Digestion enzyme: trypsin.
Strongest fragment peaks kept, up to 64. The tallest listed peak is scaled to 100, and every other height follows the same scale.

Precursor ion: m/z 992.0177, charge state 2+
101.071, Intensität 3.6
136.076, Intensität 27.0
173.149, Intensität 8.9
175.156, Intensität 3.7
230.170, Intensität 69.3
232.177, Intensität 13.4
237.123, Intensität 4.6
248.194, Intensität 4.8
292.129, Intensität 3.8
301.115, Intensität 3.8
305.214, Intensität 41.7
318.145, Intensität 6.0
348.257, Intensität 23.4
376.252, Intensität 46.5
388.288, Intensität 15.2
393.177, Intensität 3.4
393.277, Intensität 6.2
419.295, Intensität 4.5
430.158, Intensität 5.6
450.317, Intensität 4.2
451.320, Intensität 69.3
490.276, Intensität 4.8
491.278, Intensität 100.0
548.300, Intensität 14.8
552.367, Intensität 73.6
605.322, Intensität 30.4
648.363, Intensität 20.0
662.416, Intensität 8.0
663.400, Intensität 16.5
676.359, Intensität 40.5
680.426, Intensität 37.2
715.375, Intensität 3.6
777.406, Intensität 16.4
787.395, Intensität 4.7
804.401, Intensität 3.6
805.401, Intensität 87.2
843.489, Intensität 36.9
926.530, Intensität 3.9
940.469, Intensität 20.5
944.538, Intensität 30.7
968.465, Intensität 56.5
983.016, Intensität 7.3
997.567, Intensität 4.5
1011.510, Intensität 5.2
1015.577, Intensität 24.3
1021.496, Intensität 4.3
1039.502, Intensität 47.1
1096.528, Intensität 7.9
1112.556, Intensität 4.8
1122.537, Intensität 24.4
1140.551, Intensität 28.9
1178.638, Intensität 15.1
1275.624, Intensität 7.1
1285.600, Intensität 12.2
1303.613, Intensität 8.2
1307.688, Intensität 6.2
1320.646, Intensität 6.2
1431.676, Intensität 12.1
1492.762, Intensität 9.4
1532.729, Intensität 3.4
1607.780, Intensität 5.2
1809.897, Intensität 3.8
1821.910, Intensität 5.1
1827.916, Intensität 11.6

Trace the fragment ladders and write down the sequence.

Precursor (2+) at m/z 992.0177: neutral mass 1982.021 Da.

y series | from C-terminus | start H2O + H+ (19.018):
y1 451.320: +432.302 = K(+304.21)
y2 552.367: +101.047 = T
y3 680.426: +128.059 = Q
y4 843.489: +163.063 = Y
y5 944.538: +101.049 = T
y6 1015.577: +71.039 = A
y7 1178.638: +163.061 = Y
y8 1307.688: +129.050 = E
y? 1492.762: +185.074 = perhaps A + N, or G + Q (order unknown)
y? 1607.780: +115.018 = D
Subtract the last y ion from the whole peptide (MH+): 375.25 = A with the terminal +304.21

b-ion series, N-terminus onward, starting at 1.007 (a proton):
b1 376.252: +375.245 = A with the terminal +304.21
b2 491.278: +115.026 = D
b3 548.300: +57.022 = G
b4 605.322: +57.022 = G
b5 676.359: +71.037 = A
b6 805.401: +129.042 = E
b7 968.465: +163.064 = Y
b8 1039.502: +71.037 = A
b9 1140.551: +101.049 = T
b10 1303.613: +163.062 = Y
b11 1431.676: +128.063 = Q
b12 1532.729: +101.053 = T
Interval from the last b ion to the full peptide (MH+ less H2O): 432.29 = K(+304.21)

The spectrum matches [TMTpro]-ADGGAEYATYQTK[TMTpro], whose calculated mass is 1982.024 Da.

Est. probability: 99%
Peaks accounted for: Imm-Q = 101.071, Imm-Y = 136.076, internal YQ = 292.129, internal DGGA = 301.115, cleaved tag = 305.214, a1 = 348.257, b1 = 376.252, internal TYQ = 393.177, y1 = 451.320, b2 = 491.278, b3 = 548.300, y2 = 552.367, b4 = 605.322, a5 = 648.363, y3-H2O = 662.416, y3-NH3 = 663.400, b5 = 676.359, y3 = 680.426, a6 = 777.406, b6-H2O = 787.395, y12²⁺ = 804.401, b6 = 805.401, y4 = 843.489, y5-H2O = 926.530, a7 = 940.469, y5 = 944.538, b7 = 968.465, prec-H2O²⁺ = 983.016, y6-H2O = 997.567, a8 = 1011.510, y6 = 1015.577, b8-H2O = 1021.496, b8 = 1039.502, a9 = 1112.556, b9-H2O = 1122.537, b9 = 1140.551, y7 = 1178.638, a10 = 1275.624, b10-H2O = 1285.600, b10 = 1303.613, y8 = 1307.688, b11 = 1431.676, y11 = 1492.762, b12 = 1532.729, y12 = 1607.780